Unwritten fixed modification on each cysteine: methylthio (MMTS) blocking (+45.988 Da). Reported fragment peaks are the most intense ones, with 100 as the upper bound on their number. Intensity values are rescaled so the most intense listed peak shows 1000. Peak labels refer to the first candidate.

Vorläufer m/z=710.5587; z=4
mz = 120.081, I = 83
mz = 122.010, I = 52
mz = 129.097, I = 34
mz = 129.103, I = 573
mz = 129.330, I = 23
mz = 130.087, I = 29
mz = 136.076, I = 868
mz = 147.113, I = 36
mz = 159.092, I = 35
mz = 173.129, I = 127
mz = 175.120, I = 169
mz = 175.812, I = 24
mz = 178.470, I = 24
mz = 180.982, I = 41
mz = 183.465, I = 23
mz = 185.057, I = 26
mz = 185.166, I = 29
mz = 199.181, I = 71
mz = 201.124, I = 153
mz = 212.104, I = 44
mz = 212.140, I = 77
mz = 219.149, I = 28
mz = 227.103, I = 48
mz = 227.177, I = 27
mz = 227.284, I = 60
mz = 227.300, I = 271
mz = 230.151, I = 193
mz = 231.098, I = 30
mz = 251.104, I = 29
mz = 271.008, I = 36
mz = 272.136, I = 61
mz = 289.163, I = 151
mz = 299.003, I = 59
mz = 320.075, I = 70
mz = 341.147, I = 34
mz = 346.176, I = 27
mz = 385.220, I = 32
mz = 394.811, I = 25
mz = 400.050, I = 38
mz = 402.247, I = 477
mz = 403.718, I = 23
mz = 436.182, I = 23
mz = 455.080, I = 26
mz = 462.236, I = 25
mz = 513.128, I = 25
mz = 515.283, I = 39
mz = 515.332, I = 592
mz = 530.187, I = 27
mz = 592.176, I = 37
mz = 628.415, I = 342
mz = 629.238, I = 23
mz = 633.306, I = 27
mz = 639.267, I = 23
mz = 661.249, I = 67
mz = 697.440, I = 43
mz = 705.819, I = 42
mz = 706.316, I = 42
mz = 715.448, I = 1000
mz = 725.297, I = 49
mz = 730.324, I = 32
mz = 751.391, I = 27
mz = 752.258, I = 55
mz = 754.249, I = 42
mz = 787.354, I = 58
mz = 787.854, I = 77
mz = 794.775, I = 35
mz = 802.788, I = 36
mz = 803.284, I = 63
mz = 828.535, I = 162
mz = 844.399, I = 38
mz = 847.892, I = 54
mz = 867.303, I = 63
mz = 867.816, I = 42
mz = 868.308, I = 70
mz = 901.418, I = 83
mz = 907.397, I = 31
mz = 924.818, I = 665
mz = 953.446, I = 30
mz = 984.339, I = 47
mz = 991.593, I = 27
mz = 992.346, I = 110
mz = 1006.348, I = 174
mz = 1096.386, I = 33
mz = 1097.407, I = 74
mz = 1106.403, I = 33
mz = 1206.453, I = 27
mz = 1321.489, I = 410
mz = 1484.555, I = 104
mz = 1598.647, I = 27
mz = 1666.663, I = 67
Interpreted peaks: 122.010 -> a1, 136.076 -> imm. Y, 173.129 -> internal-LS-28, 175.120 -> y1, 199.181 -> internal-LI-28, 201.124 -> internal-LS, 212.140 -> internal-TK-18, 227.103 -> internal-PE, 227.177 -> internal-LI, 230.151 -> internal-TK, 231.098 -> internal-TE, 271.008 -> a2, 272.136 -> y2-17, 289.163 -> y2, 299.003 -> b2, 385.220 -> y3-17, 400.050 -> b3, 402.247 -> y3, 515.332 -> y4, 592.176 -> internal-PCTED, 628.415 -> y5, 629.238 -> b10^2+, 697.440 -> y6-18, 715.448 -> y6, 730.324 -> internal-PESERM, 752.258 -> b12^2+, 754.249 -> b6, 802.788 -> b13^2+, 803.284 -> b13^2+ M+1, 828.535 -> y7, 867.303 -> b14^2+, 924.818 -> b15^2+, 991.593 -> y8, 1006.348 -> b16^2+, 1097.407 -> b18-18^2+, 1106.403 -> b18^2+
Top candidate: CCTKPESERMPCTEDYLSLILNR (99%)
Modified residues: only the fixed ones | Molecular formula: C115H191N31O38S7 | Calculated mass: 2838.2011 Da | Precursor mass error: +1.6 ppm | Intensity explained: 64% | Backbone bonds with an ion: 15 of 22 | Stretches of unproven order: K4-E6, S7-M10, P11-C12

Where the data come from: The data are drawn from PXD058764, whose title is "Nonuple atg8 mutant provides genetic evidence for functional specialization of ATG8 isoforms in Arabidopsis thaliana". Species sampled: Arabidopsis thaliana. Sample conditions: strain: Col-0; material: seedlings, 7-day-old; extract: streptavidin pull-down of biotinylated proteins, on-bead trypsin digest. Enzyme used for proteolysis: trypsin. MS2 spectra: HCD, acquired on Orbitrap Exploris 480.